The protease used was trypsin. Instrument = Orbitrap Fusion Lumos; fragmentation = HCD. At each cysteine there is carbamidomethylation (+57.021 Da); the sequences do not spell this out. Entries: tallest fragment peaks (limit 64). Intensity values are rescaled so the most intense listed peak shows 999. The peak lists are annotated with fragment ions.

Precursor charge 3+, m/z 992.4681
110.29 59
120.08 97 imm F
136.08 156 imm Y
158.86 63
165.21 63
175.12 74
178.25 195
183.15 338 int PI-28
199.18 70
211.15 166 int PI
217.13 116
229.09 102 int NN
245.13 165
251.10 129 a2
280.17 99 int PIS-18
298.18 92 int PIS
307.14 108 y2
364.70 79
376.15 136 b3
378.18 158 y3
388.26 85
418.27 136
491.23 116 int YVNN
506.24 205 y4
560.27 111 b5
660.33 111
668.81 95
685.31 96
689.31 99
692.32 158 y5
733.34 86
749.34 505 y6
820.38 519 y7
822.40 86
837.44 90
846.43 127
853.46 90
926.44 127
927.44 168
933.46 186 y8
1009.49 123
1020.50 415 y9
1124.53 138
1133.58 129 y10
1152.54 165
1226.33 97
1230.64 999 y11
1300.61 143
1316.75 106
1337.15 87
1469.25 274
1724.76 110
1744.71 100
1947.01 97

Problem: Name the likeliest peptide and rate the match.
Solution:
1) DYPIACFSGLYVNNMPISIAGWQACK (99%)

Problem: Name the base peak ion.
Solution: m/z 1230.64 is labelled y11, which refers to the last 11 residues (PISIAGWQACK), charge 1+.

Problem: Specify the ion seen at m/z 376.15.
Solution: The signal at m/z 376.15 is annotated b3: the first 3 residues (DYP), charge 1+.

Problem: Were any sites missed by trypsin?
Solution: None present.